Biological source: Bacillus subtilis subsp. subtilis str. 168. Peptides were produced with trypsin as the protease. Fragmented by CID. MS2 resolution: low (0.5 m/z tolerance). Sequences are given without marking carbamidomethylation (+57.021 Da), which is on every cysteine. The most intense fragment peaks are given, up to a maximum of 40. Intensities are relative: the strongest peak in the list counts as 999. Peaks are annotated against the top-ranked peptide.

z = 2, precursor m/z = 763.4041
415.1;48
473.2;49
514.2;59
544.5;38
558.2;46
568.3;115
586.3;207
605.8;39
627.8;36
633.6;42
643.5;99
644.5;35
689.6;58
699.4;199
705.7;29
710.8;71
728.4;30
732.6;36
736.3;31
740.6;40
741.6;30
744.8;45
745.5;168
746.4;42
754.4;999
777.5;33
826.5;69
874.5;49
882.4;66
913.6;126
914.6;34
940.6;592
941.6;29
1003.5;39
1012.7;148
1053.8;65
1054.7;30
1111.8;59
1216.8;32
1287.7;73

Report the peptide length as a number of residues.
Peptide length = 14 residues.

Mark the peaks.
| m/z | ion |
|---|---|
| 473.2 | b4 |
| 544.5 | y5 |
| 558.2 | a5 |
| 568.3 | b5-H2O |
| 586.3 | b5 |
| 728.4 | y7-H2O |
| 754.4 | precursor-H2O^2+ |
| 826.5 | y8-NH3 |
| 940.6 | y9 |
| 941.6 | y9 M+1 |
| 1216.8 | y11 |
| 1287.7 | y12 |

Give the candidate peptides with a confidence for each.
  HTAYLPPSDVNALK - very high, 99%